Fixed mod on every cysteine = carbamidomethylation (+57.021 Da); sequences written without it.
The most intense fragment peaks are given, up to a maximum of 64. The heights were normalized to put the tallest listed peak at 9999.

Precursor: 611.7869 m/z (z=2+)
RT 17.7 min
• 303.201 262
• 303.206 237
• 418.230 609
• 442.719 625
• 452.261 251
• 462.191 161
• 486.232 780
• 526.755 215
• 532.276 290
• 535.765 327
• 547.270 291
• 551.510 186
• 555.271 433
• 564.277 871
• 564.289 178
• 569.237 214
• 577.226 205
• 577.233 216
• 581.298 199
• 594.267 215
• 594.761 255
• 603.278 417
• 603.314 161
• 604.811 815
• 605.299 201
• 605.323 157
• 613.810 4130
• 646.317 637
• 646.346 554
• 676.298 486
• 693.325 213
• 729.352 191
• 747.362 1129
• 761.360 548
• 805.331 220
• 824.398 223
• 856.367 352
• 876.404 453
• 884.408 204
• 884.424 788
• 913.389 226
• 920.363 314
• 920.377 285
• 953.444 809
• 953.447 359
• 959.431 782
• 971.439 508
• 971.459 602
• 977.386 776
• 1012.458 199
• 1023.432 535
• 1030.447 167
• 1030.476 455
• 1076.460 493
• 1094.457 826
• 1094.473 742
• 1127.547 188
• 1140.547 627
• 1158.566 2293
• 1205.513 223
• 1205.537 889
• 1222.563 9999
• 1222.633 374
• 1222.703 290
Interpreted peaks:
303.201 → y3
418.230 → y4
547.270 → y5
646.346 → y6
761.360 → y7
876.404 → y8
1023.432 → y9
1094.473 → y10
577.226 → b5
676.298 → b6
805.331 → b7
920.363 → b8
977.386 → b9
1076.460 → b10
959.431 → y9-CH4SO
856.367 → b8-CH4SO
913.389 → b9-CH4SO
1012.458 → b10-CH4SO
603.278 → precursor-NH3²⁺
1222.563 → precursor
Likeliest peptide: KAM[+15.9949]DDVEDGVK
Conf.: almost certain
PTMs: oxidation on M3
Mass error: +3.7 ppm
Share of listed intensity explained: 44%

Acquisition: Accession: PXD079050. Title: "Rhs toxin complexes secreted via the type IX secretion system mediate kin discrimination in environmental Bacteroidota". The biological source of the sample is Chryseobacterium nematophagum. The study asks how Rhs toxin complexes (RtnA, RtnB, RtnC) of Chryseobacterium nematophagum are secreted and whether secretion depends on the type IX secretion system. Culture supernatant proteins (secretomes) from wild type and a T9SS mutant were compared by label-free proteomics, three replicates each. Conditions of this sample: material: culture supernatant (secreted proteins); time: overnight culture; extract: TCA precipitation. The protease used was trypsin. Source instrument: timsTOF HT.